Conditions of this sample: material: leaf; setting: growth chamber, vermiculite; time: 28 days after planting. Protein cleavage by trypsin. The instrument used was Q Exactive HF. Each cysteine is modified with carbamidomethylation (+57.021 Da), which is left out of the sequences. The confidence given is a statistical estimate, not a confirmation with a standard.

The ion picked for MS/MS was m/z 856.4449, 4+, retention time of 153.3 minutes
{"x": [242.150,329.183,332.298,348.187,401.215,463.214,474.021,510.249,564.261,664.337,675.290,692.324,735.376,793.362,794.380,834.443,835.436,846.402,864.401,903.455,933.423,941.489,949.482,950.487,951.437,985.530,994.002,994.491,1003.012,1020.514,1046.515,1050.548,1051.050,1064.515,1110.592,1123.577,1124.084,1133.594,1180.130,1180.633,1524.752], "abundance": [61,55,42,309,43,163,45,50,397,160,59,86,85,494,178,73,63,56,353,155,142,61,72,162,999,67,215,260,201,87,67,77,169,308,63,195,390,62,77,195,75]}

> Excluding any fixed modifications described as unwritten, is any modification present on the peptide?
No reportable modification.

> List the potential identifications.
GLDALGHAVDALTAFAGHSISLQLISATQTDGSGK
Conf.: 0.99

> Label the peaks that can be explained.
242.15 int LQ
329.18 int SLQ
348.19 y4
463.21 y5
564.26 y6
664.34 b7
675.29 y7-NH3
692.32 y7
735.38 b8
793.36 y8
834.44 b9
846.40 y9-H2O
864.40 y9
933.42 y10-H2O
941.49 y19-H2O 2+
949.48 b10
950.49 y19 2+
951.44 y10
994.00 b21-H2O 2+
1003.01 b21 2+
1020.51 b11
1046.52 y11-H2O
1050.55 b22-H2O 2+
1051.05 b22-H2O 2+ M+1
1064.52 y11
1123.58 b23 2+
1124.08 b23 2+ M+1
1133.59 b12
1180.13 b24 2+
1180.63 b24 2+ M+1